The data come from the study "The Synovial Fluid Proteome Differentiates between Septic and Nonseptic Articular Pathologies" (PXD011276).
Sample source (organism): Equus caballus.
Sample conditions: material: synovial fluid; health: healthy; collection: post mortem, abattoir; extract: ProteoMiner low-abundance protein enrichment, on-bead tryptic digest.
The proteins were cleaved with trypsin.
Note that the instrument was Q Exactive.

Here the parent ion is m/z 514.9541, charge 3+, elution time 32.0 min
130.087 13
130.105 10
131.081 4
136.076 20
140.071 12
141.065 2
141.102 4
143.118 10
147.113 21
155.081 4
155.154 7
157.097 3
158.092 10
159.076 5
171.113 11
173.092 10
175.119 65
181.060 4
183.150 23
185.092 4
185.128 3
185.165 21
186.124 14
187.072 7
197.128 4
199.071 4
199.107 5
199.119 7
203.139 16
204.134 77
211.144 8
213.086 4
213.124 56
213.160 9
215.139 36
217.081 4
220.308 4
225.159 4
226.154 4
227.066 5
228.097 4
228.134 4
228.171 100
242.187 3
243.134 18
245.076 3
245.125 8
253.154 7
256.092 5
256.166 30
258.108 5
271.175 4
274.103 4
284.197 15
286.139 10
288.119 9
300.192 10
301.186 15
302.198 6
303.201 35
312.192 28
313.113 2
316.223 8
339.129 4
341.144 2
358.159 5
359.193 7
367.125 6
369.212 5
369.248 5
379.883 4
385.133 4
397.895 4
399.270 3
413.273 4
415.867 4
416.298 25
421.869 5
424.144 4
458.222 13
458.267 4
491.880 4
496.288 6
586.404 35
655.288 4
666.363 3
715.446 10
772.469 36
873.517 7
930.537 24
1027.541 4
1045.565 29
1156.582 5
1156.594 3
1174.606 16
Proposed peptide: (cam)-VVIEDGTGEAVLKR, 85%
Formula: C66H115N19O23
Error: -0.6 ppm
Cleavages seen: 11 of 13
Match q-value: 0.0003
Protein: Complement C3 (C3, A0A9L0RG95)
Position in protein: 364-377
Species: Equus caballus
Observed mass: 1541.840 Da
Residues the ladder does not order: A10-V11, L12-K13
Peak identities: 157.10 -> b1, 158.09 -> y1-NH3, 175.12 -> y1, 228.17 -> a2, 256.09 -> internal DGT-H2O, 256.17 -> b2, 258.11 -> internal GEA, 274.10 -> internal DGT, 284.20 -> internal AVL, 288.12 -> internal TGE, 358.16 -> internal IED, 369.25 -> b3, 399.27 -> y3-NH3, 416.30 -> y3, 586.40 -> y5, 715.45 -> y6, 772.47 -> y7, 873.52 -> y8, 930.54 -> y9, 1045.57 -> y10, 1156.59 -> y11-H2O, 1174.61 -> y11